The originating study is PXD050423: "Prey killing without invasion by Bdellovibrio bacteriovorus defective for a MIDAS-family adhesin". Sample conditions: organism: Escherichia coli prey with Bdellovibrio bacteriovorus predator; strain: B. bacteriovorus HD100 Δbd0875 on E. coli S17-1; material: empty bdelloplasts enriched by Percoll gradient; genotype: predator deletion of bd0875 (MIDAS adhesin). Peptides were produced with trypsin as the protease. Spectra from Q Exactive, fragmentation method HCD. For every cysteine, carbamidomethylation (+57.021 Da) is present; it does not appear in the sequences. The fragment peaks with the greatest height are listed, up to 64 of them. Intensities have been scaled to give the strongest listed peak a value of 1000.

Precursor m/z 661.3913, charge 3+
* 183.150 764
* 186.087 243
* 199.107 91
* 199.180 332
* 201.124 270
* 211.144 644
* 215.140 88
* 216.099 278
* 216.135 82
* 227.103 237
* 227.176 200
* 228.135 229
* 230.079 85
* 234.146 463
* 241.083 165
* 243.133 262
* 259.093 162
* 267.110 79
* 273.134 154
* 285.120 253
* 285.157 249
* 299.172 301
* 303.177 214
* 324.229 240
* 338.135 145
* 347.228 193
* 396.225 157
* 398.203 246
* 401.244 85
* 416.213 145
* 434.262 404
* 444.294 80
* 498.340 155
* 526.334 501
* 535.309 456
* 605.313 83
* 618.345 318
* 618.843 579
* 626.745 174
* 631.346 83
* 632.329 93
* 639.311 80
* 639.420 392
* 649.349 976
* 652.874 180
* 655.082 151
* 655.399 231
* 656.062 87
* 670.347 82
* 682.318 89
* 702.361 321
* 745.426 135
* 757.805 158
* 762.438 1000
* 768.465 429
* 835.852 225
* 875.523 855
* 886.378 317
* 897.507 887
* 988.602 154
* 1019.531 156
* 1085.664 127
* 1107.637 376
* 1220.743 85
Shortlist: {"KVGQILEEPLLINTSLSK": "99%"}
Modifications: none
Monoisotopic mass: 1981.1459 Da
Bond coverage: 12 of 17
Measured neutral mass: 1981.152 Da
Interpreted peaks: 186.087 = int. GQ, 199.107 = int. EP-CO, 199.180 = int. IL-CO, 201.124 = int. SL, 211.144 = b2-NH3+, 215.140 = int. LE-CO, 216.099 = int. NT, 216.135 = y2-H2O+, 227.103 = int. EP, 227.176 = int. IL, 228.135 = int. IN, 234.146 = y2+, 241.083 = int. EE-H2O, 243.133 = int. LE, 259.093 = int. EE, 285.157 = int. VGQ, 299.172 = int. GQI, 324.229 = int. PLL, 347.228 = y3+, 396.225 = b4-NH3+, 416.213 = int. INTS, 434.262 = y4+, 498.340 = a5+, 526.334 = b5+, 535.309 = y5+, 631.346 = y6-H2O+, 632.329 = y6-NH3+, 639.420 = b6+, 649.349 = y6+, 762.438 = y7+, 768.465 = b7+, 875.523 = y8+, 897.507 = b8+, 988.602 = y9+, 1085.664 = y10+, 1107.637 = b10+, 1220.743 = b11+